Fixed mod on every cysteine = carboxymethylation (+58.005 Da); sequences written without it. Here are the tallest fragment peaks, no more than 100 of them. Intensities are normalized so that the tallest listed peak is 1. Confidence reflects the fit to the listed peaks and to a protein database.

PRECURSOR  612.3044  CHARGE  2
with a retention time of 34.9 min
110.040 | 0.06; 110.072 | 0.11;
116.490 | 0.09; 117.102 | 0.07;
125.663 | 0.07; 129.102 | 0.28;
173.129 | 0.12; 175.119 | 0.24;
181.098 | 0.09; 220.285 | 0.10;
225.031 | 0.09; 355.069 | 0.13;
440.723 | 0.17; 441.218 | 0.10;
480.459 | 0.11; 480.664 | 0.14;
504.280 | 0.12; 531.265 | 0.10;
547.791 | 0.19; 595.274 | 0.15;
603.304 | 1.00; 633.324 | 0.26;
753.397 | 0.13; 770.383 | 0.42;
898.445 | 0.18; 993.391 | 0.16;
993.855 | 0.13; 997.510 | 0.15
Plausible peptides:
1. EPVQHEESIR [almost certain, 99%]
Modifications: none
Formula: C51H82N16O19
Error: +0.0 ppm
Organism: Homo sapiens
Neutral mass: 1222.594 Da
Cleavage: one end was not made by the enzyme
Residues whose order the peaks leave open: E7-I9
Peak identities: y1 = 175.119; y4 = 504.280; y5 = 633.324; y6 = 770.383; y7 = 898.445; y8 = 997.510; y9^2 = 547.791; y7-H2O^2 = 440.723; prec-H2O^2 = 603.304; imm H = 110.072

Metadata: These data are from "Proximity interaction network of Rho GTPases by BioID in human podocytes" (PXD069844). The sample was taken from Homo sapiens. Sample conditions: material: immortalized podocytes, streptavidin pulldown; treatment: BioID bait Rac1; genotype: wild type. Proteolytic enzyme: trypsin. Acquisition instrument: Orbitrap Fusion.